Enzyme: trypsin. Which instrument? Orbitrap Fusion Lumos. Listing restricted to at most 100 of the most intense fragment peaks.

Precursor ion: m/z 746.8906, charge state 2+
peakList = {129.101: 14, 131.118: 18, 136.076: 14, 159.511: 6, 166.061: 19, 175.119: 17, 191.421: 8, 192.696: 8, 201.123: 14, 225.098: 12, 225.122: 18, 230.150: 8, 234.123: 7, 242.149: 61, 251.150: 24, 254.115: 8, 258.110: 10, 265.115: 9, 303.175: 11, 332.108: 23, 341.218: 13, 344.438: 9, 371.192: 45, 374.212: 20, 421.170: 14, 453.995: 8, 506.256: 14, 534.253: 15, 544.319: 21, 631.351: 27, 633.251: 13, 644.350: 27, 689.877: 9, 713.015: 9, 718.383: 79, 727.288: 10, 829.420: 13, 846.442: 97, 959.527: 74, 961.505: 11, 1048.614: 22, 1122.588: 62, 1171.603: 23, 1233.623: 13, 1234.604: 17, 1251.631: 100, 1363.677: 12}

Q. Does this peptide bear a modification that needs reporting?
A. Nope.

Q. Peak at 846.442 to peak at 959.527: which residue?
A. Observed difference: 113.085. Matching residue: leucine or isoleucine (L/I). Residue mass: 113.084.

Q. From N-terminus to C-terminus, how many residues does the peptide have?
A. It has 13 residues.

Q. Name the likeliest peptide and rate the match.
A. IQEYLQSSGLAQR (99%)

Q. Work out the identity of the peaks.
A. {"y1": 175.119, "y2": 303.175, "y3": 374.212, "y5": 544.319, "y6": 631.351, "y7": 718.383, "y8": 846.442, "y9": 959.527, "y10": 1122.588, "y11": 1251.631, "b2": 242.149, "b3": 371.192, "b4": 534.253, "y8-NH3": 829.420, "y11-H2O": 1233.623, "y11-NH3": 1234.604, "b2-NH3": 225.122, "a4": 506.256, "QE internal": 258.110, "QEY internal": 421.170, "Imm-Y": 136.076}

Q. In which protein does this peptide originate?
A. Huntingtin (HTT, P42858), residues 2039 to 2051.

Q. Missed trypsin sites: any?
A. No, none.